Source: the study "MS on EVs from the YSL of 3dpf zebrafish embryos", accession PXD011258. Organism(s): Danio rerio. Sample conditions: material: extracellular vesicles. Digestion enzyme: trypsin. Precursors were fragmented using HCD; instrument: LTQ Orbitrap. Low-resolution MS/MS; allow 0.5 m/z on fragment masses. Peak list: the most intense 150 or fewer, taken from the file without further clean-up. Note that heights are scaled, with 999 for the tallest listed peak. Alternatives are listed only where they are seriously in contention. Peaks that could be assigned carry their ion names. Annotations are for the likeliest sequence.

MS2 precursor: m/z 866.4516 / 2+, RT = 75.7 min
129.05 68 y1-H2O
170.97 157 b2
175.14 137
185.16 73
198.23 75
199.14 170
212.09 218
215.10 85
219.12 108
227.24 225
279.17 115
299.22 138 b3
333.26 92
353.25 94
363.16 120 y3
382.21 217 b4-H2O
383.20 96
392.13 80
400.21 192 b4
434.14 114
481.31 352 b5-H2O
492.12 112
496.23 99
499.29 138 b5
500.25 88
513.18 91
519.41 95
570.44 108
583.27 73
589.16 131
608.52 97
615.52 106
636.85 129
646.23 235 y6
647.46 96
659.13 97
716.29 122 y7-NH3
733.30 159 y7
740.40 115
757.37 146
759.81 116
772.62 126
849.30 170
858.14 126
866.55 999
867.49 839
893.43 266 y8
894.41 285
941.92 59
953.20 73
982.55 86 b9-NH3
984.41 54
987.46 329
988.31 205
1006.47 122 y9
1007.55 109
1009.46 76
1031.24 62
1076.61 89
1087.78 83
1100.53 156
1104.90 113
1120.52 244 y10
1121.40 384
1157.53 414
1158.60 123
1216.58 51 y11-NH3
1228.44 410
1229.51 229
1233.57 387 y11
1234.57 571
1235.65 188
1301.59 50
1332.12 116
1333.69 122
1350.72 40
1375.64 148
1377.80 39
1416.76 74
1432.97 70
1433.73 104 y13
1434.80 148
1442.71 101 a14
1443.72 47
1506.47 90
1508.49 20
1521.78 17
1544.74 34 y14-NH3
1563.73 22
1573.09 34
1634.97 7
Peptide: AVQTVLNLC(cam)SPSVTDK (0.99)
Modifications: carbamidomethylation on C9
Theoretical neutral mass: 1730.8873 Da
Precursor error: +0.8 ppm
Backbone bonds with an ion: 10 of 15
From protein: V-type proton ATPase subunit a (tcirg1b, Q7ZVM7)
Residues whose order the peaks leave open: A1-V2, P11-V13, T14-K16